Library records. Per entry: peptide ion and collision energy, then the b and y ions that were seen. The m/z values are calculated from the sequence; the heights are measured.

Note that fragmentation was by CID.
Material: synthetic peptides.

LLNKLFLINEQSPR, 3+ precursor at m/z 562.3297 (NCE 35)
175.119 ; intensité 70 y1+
180.106 ; intensité 20 y3++
227.175 ; intensité 100 b2+
235.160 ; intensité 30 b4++
244.135 ; intensité 80 y4++
272.172 ; intensité 140 y2+
291.702 ; intensité 10 b5++
341.218 ; intensité 40 b3+
359.204 ; intensité 370 y3+
365.678 ; intensité 240 y6++
421.779 ; intensité 350 b7++
469.313 ; intensité 150 b4+
478.762 ; intensité 330 y8++
487.262 ; intensité 460 y4+
535.342 ; intensité 629 b9++
552.296 ; intensité 420 y9++
582.397 ; intensité 110 b5+
599.863 ; intensité 350 b10++
608.838 ; intensité 100 y10++
616.305 ; intensité 340 y5+
663.893 ; intensité 190 b11++
672.885 ; intensité 70 y11++
707.409 ; intensité 260 b12++
729.466 ; intensité 549 b6+
730.348 ; intensité 999 y6+
755.935 ; intensité 180 b13++
786.449 ; intensité 100 y13++
842.550 ; intensité 340 b7+
843.432 ; intensité 200 y7+
955.634 ; intensité 190 b8+
956.516 ; intensité 100 y8+
1069.677 ; intensité 20 b9+

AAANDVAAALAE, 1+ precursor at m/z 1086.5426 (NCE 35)
443.188 ; intensité 10 b5+
542.257 ; intensité 40 b6+
545.293 ; intensité 30 y6+
644.361 ; intensité 20 y7+
684.331 ; intensité 140 b8+
755.368 ; intensité 250 b9+
868.452 ; intensité 999 b10+
939.489 ; intensité 739 b11+
1015.505 ; intensité 20 y11+

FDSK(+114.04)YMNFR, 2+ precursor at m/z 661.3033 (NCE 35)
263.103 ; intensité 70 b2+
284.139 ; intensité 10 y4++
322.187 ; intensité 160 y2+
350.135 ; intensité 40 b3+
378.172 ; intensité 10 b5++
436.230 ; intensité 300 y3+
443.692 ; intensité 20 b6++
486.740 ; intensité 110 y6++
500.713 ; intensité 20 b7++
530.256 ; intensité 999 y7++
567.271 ; intensité 440 y4+
574.247 ; intensité 160 b8++
587.769 ; intensité 130 y8++
592.273 ; intensité 210 b4+
730.334 ; intensité 769 y5+
755.336 ; intensité 190 b5+
886.376 ; intensité 160 b6+
972.472 ; intensité 80 y6+
1000.419 ; intensité 80 b7+
1059.504 ; intensité 130 y7+
1147.488 ; intensité 70 b8+
1174.531 ; intensité 20 y8+

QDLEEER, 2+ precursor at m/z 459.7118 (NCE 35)
175.119 ; intensité 235 y1+
244.093 ; intensité 294 b2+
304.162 ; intensité 588 y2+
338.169 ; intensité 235 y5++
357.177 ; intensité 118 b3+
433.204 ; intensité 999 y3+
562.247 ; intensité 470 y4+
675.331 ; intensité 411 y5+
790.358 ; intensité 118 y6+

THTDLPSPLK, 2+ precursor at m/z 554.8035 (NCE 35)
239.114 ; intensité 569 b2+
260.197 ; intensité 10 y2+
340.162 ; intensité 100 b3+
357.250 ; intensité 80 y3+
444.282 ; intensité 20 y4+
455.188 ; intensité 110 b4+
504.280 ; intensité 240 y9++
541.334 ; intensité 180 y5+
568.273 ; intensité 90 b5+
654.419 ; intensité 230 y6+
752.357 ; intensité 40 b7+
769.445 ; intensité 240 y7+
870.493 ; intensité 999 y8+
962.494 ; intensité 80 b9+

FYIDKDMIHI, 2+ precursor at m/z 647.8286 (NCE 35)
269.161 ; intensité 230 y2+
311.139 ; intensité 310 b2+
334.176 ; intensité 13 b5++
378.707 ; intensité 40 y6++
382.245 ; intensité 54 y3+
424.223 ; intensité 54 b3+
436.221 ; intensité 67 y7++
457.210 ; intensité 40 b7++
492.763 ; intensité 270 y8++
513.285 ; intensité 162 y4+
539.250 ; intensité 108 b4+
574.294 ; intensité 364 y9++
582.281 ; intensité 999 b9++
628.312 ; intensité 122 y5+
667.345 ; intensité 54 b5+
756.407 ; intensité 135 y6+
782.372 ; intensité 135 b6+
871.434 ; intensité 378 y7+
913.412 ; intensité 40 b7+
984.518 ; intensité 446 y8+
1026.496 ; intensité 419 b8+
1147.582 ; intensité 40 y9+
1163.555 ; intensité 27 b9+

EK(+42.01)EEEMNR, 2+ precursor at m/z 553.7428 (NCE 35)
175.119 ; intensité 100 y1+
289.162 ; intensité 500 y2+
300.155 ; intensité 90 b2+
404.169 ; intensité 50 y6++
420.202 ; intensité 899 y3+
429.198 ; intensité 70 b3+
466.687 ; intensité 20 b7++
489.221 ; intensité 110 y7++
549.245 ; intensité 370 y4+
678.288 ; intensité 679 y5+
687.283 ; intensité 30 b5+
807.330 ; intensité 999 y6+
818.324 ; intensité 20 b6+
932.367 ; intensité 20 b7+
977.436 ; intensité 10 y7+

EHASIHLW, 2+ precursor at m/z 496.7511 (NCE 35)
205.097 ; intensité 699 y1+
267.109 ; intensité 400 b2+
318.181 ; intensité 599 y2+
338.146 ; intensité 599 b3+
394.706 ; intensité 599 b7++
432.230 ; intensité 400 y7++
455.240 ; intensité 300 y3+
568.324 ; intensité 100 y4+
655.356 ; intensité 599 y5+
675.321 ; intensité 500 b6+
726.393 ; intensité 999 y6+
788.405 ; intensité 500 b7+

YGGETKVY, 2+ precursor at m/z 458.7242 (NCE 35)
182.081 ; intensité 589 y1+
221.092 ; intensité 370 b2+
278.114 ; intensité 80 b3+
281.150 ; intensité 130 y2+
348.682 ; intensité 10 y6++
368.187 ; intensité 90 b7++
377.193 ; intensité 20 y7++
407.156 ; intensité 190 b4+
409.245 ; intensité 90 y3+
508.204 ; intensité 40 b5+
510.292 ; intensité 360 y4+
636.299 ; intensité 190 b6+
639.335 ; intensité 80 y5+
696.356 ; intensité 649 y6+
735.367 ; intensité 999 b7+
753.378 ; intensité 410 y7+

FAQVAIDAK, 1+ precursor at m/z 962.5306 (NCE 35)
333.177 ; intensité 90 y3+
347.171 ; intensité 310 b3+
446.261 ; intensité 420 y4+
517.298 ; intensité 999 y5+
616.366 ; intensité 310 y6+
630.361 ; intensité 639 b6+
744.425 ; intensité 190 y7+
745.388 ; intensité 500 b7+
815.462 ; intensité 30 y8+
816.425 ; intensité 350 b8+

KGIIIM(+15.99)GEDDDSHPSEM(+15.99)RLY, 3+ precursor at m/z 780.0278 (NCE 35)
295.165 ; intensité 36 y2+
412.292 ; intensité 71 b4+
429.741 ; intensité 143 b8++
456.218 ; intensité 178 y7++
524.748 ; intensité 107 y8++
525.376 ; intensité 107 b5+
568.264 ; intensité 392 y9++
598.302 ; intensité 214 y4+
625.777 ; intensité 107 y10++
672.411 ; intensité 36 b6+
683.291 ; intensité 178 y11++
714.327 ; intensité 428 b13++
727.344 ; intensité 71 y5+
729.433 ; intensité 36 b7+
740.804 ; intensité 36 y12++
762.854 ; intensité 785 b14++
814.376 ; intensité 71 y6+
833.836 ; intensité 143 y14++
858.475 ; intensité 36 b8+
870.891 ; intensité 107 b16++
907.354 ; intensité 143 y15++
911.429 ; intensité 999 y7+
963.896 ; intensité 214 y16++
973.502 ; intensité 71 b9+
1020.438 ; intensité 107 y17++
1088.529 ; intensité 107 b10+
1105.491 ; intensité 250 y19++
1203.556 ; intensité 321 b11+
1290.588 ; intensité 107 b12+